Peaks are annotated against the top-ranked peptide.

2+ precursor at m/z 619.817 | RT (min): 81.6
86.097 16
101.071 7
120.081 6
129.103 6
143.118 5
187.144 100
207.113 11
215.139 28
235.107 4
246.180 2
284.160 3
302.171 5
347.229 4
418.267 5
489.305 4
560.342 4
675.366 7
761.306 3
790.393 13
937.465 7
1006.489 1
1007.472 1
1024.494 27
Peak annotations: 246.18 y2 +VK, 347.23 y3 +T, 418.27 y4 +A, 489.31 y5 +A, 560.34 y6 +A, 675.37 y7 +D, 790.39 y8 +D, 937.47 y9 +F, 1024.49 y10 +S, 215.14 b2 +TL, 302.17 b3 +S, 129.10 y1-H2O, 1006.49 y10-H2O, 1007.47 y10-NH3, 284.16 b3-H2O, 187.14 a2, 207.11 internal SF-CO, 235.11 internal SF, 86.10 imm(L/I), 120.08 imm(F)
Likeliest peptide: TLSFDDAAATVK - 99%
Mods: none
Theoretical neutral mass: 1237.6190 Da
Share of listed intensity explained: 95%
Bonds covered: 9 of 11
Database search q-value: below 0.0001
From protein: Acyl-CoA-binding protein homolog 1 (acbp-1, O01805)
Residues: 2-13
Species: Caenorhabditis elegans
Neutral mass: 1237.619 Da

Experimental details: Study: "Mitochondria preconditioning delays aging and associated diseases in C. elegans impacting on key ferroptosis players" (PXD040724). Taxonomy: Caenorhabditis elegans. Experimental condition: material: whole worms; extract: tryptic digest of worm lysate. Protein digestion was performed with trypsin. Instrument: Q Exactive.